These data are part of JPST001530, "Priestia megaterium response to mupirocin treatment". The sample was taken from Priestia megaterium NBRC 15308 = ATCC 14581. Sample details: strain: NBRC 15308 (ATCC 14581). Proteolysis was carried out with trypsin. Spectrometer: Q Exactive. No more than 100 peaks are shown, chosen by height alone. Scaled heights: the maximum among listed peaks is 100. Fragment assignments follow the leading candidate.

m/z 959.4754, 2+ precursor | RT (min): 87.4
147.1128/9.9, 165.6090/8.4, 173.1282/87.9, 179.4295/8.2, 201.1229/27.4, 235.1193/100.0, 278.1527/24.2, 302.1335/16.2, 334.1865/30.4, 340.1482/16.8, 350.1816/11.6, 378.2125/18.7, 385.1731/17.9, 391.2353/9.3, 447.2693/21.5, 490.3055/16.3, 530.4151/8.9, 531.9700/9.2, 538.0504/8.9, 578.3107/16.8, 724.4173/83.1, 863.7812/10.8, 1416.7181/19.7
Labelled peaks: 147.1128 y1, 278.1527 y2, 391.2353 y3, 490.3055 y4, 724.4173 y6, 201.1229 b2, 385.1731 b4-18, 173.1282 a2, 235.1193 internal PH, 302.1335 internal VSD, 334.1865 internal PHV, 447.2693 internal IPHV, 578.3107 internal PHVIM
Possible sequences:
#1 TVSDVFMEDGIPHVIMK, probability 90%
Modified residues: none | Chemical formula: C85H136N20O26S2 | Theoretical neutral mass: 1916.9376 Da | Bond coverage: 6 of 16 | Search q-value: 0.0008 | From protein: Acetyltransferase family protein (BG04_4956, A0A0B6ASB7) | Precursor neutral mass: 1916.936 Da